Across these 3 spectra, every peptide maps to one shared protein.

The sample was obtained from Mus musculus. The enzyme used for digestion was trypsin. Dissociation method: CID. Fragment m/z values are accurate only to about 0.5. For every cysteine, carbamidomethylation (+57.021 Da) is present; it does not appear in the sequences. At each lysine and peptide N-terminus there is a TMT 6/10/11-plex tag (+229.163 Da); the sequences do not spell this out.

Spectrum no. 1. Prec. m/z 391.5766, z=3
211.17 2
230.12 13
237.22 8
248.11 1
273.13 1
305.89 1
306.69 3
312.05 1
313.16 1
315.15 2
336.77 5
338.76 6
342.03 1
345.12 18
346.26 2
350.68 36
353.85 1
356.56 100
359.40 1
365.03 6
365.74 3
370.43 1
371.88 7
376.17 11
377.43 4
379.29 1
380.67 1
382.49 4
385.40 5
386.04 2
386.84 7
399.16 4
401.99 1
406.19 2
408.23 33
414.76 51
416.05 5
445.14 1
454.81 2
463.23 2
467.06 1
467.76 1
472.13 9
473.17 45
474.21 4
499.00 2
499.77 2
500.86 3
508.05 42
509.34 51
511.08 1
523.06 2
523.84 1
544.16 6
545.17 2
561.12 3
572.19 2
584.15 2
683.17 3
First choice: DGAARPK
Confidence: 98%
Other candidates: -
Assignments:
376.17 → y1
315.15 → y3^2+
414.76 → y6^2+
345.12 → b1
544.16 → b4
399.16 → b6^2+
350.68 → y4^2+ or b5^2+
473.17 → b3 or y2
545.17 → b4 isotope

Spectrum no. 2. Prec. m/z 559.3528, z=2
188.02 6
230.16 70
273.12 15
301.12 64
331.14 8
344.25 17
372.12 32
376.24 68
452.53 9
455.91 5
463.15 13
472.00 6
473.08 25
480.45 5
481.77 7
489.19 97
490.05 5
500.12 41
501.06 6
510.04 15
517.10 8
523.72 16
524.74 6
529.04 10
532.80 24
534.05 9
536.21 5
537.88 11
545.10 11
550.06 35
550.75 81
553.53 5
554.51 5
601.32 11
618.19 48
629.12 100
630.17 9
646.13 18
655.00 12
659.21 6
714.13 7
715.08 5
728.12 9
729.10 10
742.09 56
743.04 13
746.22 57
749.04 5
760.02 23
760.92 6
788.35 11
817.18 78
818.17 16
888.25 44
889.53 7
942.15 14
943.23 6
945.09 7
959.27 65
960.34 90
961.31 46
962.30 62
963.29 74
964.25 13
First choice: AAGAELK
Confidence: 85%
Other candidates: -
Assignments:
376.24 → y1
489.19 → y2
618.19 → y3
746.22 → y5
817.18 → y6
301.12 → b1
372.12 → b2
500.12 → b4
629.12 → b5
742.09 → b6
273.12 → a1
344.25 → a2
550.06 → prec-H2O^2+
490.05 → y2 isotope
501.06 → b4 isotope
630.17 → b5 isotope
743.04 → b6 isotope
818.17 → y6 isotope

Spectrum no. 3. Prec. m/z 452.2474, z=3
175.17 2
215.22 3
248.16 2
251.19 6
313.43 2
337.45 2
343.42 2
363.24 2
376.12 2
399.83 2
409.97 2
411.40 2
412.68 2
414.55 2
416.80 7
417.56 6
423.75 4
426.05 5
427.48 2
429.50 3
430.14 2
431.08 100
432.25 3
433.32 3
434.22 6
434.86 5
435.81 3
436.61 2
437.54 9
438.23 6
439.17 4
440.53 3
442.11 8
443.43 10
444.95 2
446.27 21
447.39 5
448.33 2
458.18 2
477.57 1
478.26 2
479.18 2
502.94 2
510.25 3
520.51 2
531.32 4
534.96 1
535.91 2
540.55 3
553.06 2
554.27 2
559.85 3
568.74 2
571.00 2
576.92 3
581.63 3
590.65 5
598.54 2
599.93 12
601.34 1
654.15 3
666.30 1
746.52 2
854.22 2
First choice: RDSLGSFSTR
Confidence: 95%
Other candidates: -
Assignments:
363.24 → y3
510.25 → y4
446.27 → prec-H2O^3+

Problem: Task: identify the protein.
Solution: 182 kDa tankyrase-1-binding protein (Tnks1bp1, P58871).